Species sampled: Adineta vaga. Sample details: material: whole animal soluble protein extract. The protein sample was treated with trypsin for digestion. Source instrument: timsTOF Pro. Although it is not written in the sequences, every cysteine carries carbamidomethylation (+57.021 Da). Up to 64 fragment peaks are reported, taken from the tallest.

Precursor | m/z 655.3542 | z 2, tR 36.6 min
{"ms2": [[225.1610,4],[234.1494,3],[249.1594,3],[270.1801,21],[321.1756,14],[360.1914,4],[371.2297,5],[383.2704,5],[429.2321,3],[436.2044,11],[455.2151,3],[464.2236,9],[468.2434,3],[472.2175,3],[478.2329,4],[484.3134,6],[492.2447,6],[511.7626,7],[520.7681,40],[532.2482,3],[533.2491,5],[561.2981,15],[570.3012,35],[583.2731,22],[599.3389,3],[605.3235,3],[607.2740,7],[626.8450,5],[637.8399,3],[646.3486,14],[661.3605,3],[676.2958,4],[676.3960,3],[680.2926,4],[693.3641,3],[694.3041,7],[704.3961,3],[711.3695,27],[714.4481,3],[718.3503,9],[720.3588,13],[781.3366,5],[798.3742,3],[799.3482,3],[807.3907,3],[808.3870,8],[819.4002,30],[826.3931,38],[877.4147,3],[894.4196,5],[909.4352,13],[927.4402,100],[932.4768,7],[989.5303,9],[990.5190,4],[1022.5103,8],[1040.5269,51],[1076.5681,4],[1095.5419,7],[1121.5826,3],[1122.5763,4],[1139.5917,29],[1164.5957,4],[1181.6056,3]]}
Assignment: GIVLTDKFDSSK 99%
Modifications: none; Calculated monoisotopic mass: 1308.6925 Da; Precursor mass error: +1.0 ppm; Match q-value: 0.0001
Labelled peaks:
y2: 234.1494
b3: 270.1801
y3: 321.1756
b4: 383.2704
internal VLTD: 429.2321
y4: 436.2044
y8-H2O^2: 455.2151
y8^2: 464.2236
internal KFDS: 478.2329
b5: 484.3134
internal TDKF: 492.2447
y9-H2O^2: 511.7626
y9^2: 520.7681
y10-H2O^2: 561.2981
y10^2: 570.3012
y5: 583.2731
b6: 599.3389
y11^2: 626.8450
prec-H2O^2: 646.3486
y6-H2O: 693.3641
y6: 711.3695
y7-H2O: 808.3870
y7: 826.3931
y8-H2O: 909.4352
y8: 927.4402
b9: 989.5303
y9-H2O: 1022.5103
y9: 1040.5269
b10: 1076.5681
y10-H2O: 1121.5826
y10-NH3: 1122.5763
y10: 1139.5917